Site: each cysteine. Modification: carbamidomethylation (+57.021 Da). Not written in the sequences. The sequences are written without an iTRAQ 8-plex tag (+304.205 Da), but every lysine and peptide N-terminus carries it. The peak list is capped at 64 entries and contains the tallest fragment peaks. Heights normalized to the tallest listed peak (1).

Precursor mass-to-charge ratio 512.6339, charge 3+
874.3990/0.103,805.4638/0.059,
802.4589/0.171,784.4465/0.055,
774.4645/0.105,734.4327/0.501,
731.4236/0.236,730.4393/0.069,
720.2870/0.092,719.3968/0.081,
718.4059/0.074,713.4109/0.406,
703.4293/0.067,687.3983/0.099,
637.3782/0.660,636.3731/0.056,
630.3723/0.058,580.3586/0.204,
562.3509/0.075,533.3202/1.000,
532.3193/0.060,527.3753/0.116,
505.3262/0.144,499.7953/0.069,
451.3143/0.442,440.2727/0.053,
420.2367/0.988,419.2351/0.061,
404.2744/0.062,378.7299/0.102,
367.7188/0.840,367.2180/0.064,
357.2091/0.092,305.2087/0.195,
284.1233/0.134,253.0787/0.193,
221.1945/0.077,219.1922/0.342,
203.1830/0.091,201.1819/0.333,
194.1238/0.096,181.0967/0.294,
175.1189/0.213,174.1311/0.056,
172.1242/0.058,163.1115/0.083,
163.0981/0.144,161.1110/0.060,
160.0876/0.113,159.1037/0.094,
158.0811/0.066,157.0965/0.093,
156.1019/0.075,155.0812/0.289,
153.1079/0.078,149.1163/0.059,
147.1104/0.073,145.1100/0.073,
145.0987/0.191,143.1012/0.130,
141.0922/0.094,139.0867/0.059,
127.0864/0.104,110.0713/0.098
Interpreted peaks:
* 533.3202 = b(2)
* 420.2367 = b(1)
* 367.7188 = y(4)++
* 637.3782 = y(3)
* 734.4327 = y(4)
* 451.3143 = y(1)
* 713.4109 = b(4)-H2O
* 155.0812 = int PG
* 731.4236 = b(4)
* 580.3586 = y(2)
* 305.2087 = whole tag
* 802.4589 = b(5)
* 505.3262 = a(2)
* 284.1233 = int PGE
* 774.4645 = a(5)
* 127.0864 = int PG-CO
* 562.3509 = y(2)-H2O
* 703.4293 = a(4)
* 805.4638 = y(5)
* 630.3723 = b(3)
* 784.4465 = b(5)-H2O
Interpretation: DLPTAPGEK [secure, 99%]
Modified residues: only the fixed ones; Monoisotopic mass: 1534.8816 Da; Precursor mass error: -1.1 ppm; Explained intensity: 59%; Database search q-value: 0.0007; Protein: Valine--tRNA ligase (C7M84_003401, A0A423TN50); Residues: 71-79; Neutral mass: 1534.880 Da; Termini: one end was not made by the enzyme

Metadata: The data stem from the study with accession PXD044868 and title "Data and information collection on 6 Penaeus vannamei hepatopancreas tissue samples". The biological source of the sample is Penaeus vannamei. Experimental condition: material: hepatopancreas; treatment: white spot syndrome virus infection; time: 12 h post infection. Enzyme used for proteolysis: trypsin. Recorded on Q Exactive HF.